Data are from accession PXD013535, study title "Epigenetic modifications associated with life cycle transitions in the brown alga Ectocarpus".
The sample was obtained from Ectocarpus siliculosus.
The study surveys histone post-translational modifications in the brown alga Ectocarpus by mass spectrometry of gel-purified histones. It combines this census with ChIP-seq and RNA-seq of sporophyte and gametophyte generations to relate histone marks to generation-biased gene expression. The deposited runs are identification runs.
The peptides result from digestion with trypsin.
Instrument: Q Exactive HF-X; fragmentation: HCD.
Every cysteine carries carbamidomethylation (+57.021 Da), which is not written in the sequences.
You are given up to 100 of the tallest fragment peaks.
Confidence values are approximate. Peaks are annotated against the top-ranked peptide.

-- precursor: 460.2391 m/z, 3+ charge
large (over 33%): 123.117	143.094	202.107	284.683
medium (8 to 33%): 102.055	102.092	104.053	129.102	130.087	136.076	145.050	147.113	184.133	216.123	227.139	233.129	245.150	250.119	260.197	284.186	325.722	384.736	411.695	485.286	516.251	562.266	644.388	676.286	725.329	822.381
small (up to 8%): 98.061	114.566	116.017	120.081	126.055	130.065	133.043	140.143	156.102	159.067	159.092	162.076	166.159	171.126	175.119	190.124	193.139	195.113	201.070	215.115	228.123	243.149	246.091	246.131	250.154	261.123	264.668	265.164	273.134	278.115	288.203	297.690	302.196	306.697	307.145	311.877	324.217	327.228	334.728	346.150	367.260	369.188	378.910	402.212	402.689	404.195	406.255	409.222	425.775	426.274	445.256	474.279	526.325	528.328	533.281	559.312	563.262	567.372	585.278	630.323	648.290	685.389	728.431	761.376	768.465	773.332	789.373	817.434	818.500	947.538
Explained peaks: 147.113 y1; 260.197 y2; 818.500 y7; 947.538 y8; 474.279 y8++; 246.091 b2; 129.102 y1-H2O; 130.087 y1-NH3; 102.055 imm. E; 104.053 imm. M; 159.092 imm. W
Proposed sequence: MNWETTLKDLK (prob. 0.90)
Mods: none
Monoisotopic mass: 1377.6962 Da
Precursor mass error: -0.6 ppm
Bond coverage: 5 of 10
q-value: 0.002
Observed mass: 1377.695 Da